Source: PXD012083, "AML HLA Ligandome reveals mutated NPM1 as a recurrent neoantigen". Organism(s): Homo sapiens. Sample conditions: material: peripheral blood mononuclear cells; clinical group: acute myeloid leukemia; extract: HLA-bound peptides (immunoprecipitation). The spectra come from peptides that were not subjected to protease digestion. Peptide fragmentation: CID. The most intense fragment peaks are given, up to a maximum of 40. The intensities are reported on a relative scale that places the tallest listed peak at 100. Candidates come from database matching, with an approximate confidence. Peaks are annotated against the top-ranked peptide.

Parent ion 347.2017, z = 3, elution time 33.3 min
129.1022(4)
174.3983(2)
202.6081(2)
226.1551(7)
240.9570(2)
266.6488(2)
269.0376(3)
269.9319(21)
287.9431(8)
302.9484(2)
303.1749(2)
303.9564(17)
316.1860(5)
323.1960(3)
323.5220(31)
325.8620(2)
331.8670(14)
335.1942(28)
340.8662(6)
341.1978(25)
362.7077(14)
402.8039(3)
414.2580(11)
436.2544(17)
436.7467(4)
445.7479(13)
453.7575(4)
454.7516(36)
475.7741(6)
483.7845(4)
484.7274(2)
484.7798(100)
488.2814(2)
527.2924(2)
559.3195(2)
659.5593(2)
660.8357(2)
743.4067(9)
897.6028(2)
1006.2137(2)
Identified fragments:
316.1860 y3
559.3195 y5
743.4067 y7
436.2544 y8^2
484.7798 y9^2
323.5220 y9^3
362.7077 b7^2
454.7516 b9^2
475.7741 y9-H2O^2
445.7479 b9-H2O^2
341.1978 p-H2O^3
226.1551 internal PK
Candidate peptides:
- APKPSSRPSL | very high
Elemental formula: C45H78N14O14
Error: +1.0 ppm
Intensity explained: 62%
Cleavages seen: 6 of 9
From protein: Serine/threonine-protein kinase pim-2 (PIM2, Q9P1W9)
Taxon: Homo sapiens
Precursor neutral mass: 1038.583 Da
Order not fixed by the main ion series: P4-S5, S6-R7, P8-S9